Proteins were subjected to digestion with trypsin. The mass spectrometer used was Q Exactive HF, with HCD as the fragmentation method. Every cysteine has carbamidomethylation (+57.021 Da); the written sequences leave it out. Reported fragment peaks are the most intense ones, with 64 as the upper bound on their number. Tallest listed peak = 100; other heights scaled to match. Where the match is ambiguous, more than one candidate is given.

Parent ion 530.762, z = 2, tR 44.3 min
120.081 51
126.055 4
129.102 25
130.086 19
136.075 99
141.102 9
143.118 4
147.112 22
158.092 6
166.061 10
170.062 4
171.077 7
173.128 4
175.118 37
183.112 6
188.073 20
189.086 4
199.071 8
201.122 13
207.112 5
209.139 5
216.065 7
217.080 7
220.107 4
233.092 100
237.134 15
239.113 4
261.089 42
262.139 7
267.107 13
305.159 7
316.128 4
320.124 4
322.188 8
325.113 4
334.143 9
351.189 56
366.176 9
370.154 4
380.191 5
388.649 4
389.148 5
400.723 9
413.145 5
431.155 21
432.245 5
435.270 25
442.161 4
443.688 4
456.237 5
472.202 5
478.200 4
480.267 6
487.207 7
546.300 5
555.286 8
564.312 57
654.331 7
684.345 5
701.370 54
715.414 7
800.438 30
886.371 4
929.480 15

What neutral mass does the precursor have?
The expression (m/z − 1.00728) × 2 evaluates to 1059.509 Da.

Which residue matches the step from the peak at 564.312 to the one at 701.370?
The spacing comes out at 137.058. That corresponds to histidine (H), residue mass 137.059.

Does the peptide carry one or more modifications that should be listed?
No, there is none to report.

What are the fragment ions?
y1 +R 175.118
y2 +F 322.188
y3 +L 435.270
y4 +E 564.312
y5 +H 701.370
y5(2+) 351.189
y6 +V 800.438
y6(2+) 400.723
y7 +E 929.480
b2 +ME 261.089
y1-17 158.092
y2-17 305.159
y4-18 546.300
y5-17 684.345
y7-18(2+) 456.237
a2 233.092
internal VH-28 209.139
internal VH 237.134
internal HE-28 239.113
internal HE 267.107
internal EVH 366.176
internal HEL 380.191
immonium F 120.081

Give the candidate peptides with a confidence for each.
MEVHELFR, probability 0.99

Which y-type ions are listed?
y1, y2, y3, y4, y5, y6 and y7.

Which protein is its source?
Long-chain-fatty-acid--CoA ligase 1 (Acsl1, P41216), residues 1 to 8.

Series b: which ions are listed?
b2.

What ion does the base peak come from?
m/z 233.092 is assigned as a2, that is, the first 2 residues (ME), charge 1+, minus CO.